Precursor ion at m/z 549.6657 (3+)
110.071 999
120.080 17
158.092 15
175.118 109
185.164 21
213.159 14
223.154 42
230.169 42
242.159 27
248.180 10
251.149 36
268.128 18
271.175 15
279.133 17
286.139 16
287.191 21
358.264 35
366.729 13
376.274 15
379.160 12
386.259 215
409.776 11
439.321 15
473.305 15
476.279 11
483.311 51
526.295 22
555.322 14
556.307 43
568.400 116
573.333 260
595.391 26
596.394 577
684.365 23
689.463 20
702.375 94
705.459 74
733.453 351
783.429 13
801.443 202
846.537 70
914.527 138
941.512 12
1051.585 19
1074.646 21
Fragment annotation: y1 +R 175.118; y4 +STL 476.279; y5 +P 573.333; y6 +E 702.375; y7 +V 801.443; y8 +L 914.527; y9 +H 1051.585; y9++ 526.295; b1 +[+229.1629]-G 287.191; b2 +V 386.259; b3 +P 483.311; b4 +L 596.394; b5 +H 733.453; b6 +L 846.537; b7++ +V 473.305; b8 +E 1074.646; y1-NH3 158.092; y2-NH3 271.175; y5-H2O 555.322; y5-NH3 556.307; y6-H2O 684.365; y7-H2O 783.429; a2 358.264; a4 568.400; a5 705.459; int LV-CO 185.164; int LV 213.159; int LH-CO 223.154; int LH 251.149; int PST-H2O 268.128; int PST 286.139; imm(H) 110.071; whole tag 230.169
Rank 1: [+229.1629]-GVPLHLVEPSTLR
Certainty: 0.99
Modifications: a TMT 6/10/11-plex tag on the N-terminus
Molecular formula: C72[13C]4H128N19[15N]O20
Precursor mass error: +2.1 ppm
Share of listed intensity explained: 95%
Backbone bonds with an ion: 10 of 12
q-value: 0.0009
Source protein: Small ribosomal subunit protein uS9 (NEMVEDRAFT_v1g245162, A7SGN4)
Observed mass: 1645.975 Da

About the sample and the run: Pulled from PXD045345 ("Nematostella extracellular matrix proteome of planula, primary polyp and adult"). Material from Nematostella vectensis was analysed. The sample: material: decellularized mesoglea (extracellular matrix). The digestion used trypsin. The data come from Q Exactive.